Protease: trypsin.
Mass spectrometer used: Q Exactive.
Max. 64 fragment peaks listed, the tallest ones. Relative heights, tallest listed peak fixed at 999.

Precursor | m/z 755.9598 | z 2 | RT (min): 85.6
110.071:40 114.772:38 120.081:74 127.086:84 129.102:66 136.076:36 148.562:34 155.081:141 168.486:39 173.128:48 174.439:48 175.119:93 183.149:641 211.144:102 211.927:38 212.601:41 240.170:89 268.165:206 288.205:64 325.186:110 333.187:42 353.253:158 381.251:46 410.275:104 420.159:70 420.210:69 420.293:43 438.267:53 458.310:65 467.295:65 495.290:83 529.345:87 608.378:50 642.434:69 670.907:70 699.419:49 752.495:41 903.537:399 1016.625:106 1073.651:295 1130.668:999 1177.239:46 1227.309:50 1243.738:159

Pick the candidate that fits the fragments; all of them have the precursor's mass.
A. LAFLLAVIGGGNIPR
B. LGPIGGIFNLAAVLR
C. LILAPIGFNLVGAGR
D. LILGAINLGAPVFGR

LGPIGGIFNLAAVLR, labeled B. Compare the matched b and y ions: 2 for A, 17 for B, 2 for C and 2 for D.

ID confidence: almost certain
Fragment ions:
175.119: y1
288.205: y2
458.310: y4
529.345: y5
642.434: y6
903.537: y8
1016.625: y9
1073.651: y10
1130.668: y11
1243.738: y12
670.907: y13^2+
699.419: y14^2+
268.165: b3
381.251: b4
438.267: b5
495.290: b6
608.378: b7
240.170: a3
353.253: a4
410.275: a5
467.295: a6
127.086: int(GP-CO)
155.081: int(GP)
183.149: int(PI-CO)
211.144: int(PI)
325.186: int(GPIG)
120.081: imm. F